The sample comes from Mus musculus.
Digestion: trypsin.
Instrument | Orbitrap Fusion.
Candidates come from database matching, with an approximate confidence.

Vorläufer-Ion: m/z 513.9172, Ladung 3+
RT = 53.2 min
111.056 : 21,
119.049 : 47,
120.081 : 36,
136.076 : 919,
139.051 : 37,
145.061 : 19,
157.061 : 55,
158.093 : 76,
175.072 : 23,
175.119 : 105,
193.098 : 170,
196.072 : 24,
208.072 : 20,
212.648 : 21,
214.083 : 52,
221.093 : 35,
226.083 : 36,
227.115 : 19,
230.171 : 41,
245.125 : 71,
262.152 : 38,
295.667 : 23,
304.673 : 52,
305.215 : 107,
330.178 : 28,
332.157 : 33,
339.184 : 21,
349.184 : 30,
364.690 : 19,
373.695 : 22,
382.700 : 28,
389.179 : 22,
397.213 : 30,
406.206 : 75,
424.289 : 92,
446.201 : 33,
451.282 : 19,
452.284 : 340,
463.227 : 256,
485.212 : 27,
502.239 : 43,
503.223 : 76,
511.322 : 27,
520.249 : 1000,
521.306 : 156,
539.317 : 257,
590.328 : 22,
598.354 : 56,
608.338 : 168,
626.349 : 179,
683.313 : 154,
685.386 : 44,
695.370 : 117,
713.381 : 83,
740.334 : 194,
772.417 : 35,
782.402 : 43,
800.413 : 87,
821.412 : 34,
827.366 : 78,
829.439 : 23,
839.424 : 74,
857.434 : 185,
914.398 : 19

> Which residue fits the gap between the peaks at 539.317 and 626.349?
The step is 87.032; serine (S) has residue mass 87.032 and matches it.

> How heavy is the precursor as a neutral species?
That works out to 1538.730 Da: (m/z − 1.00728) × 3.

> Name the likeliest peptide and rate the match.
{"(+304.21)-FSSSSGYGGGSSR": "very strong"}

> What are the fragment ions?
520.249 [y6]; 136.076 [immonium Y]; 452.284 [b1]; 539.317 [b2]; 463.227 [y5]; 740.334 [y8]; 857.434 [b6]; 626.349 [b3]; 193.098 [internal GY-CO]; 608.338 [b3-H2O]; 521.306 [b2-H2O]; 683.313 [y7]; 695.370 [b4-H2O]; 305.215 [cleaved tag]; 175.119 [y1]; 424.289 [a1]; 800.413 [b5]; 713.381 [b4]; 827.366 [y9]; 158.093 [y1-NH3]; 503.223 [y6-NH3]; 406.206 [y4]; 839.424 [b6-H2O]; 245.125 [y2-NH3]; 598.354 [a3]; 157.061 [internal SS-H2O]; 685.386 [a4]; 502.239 [y6-H2O]; 782.402 [b5-H2O]; 262.152 [y2]; 120.081 [immonium F]; 221.093 [internal GY]; 772.417 [a5]; 332.157 [y3-NH3]; 446.201 [y5-NH3]; 349.184 [y3]; 511.322 [a2]; 175.072 [internal SS]; 829.439 [a6]; 389.179 [y4-NH3]; 914.398 [y10]; 145.061 [internal SG]

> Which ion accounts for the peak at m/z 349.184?
Assignment for m/z 349.184: y3, i.e. the last 3 residues (SSR), charge 1+.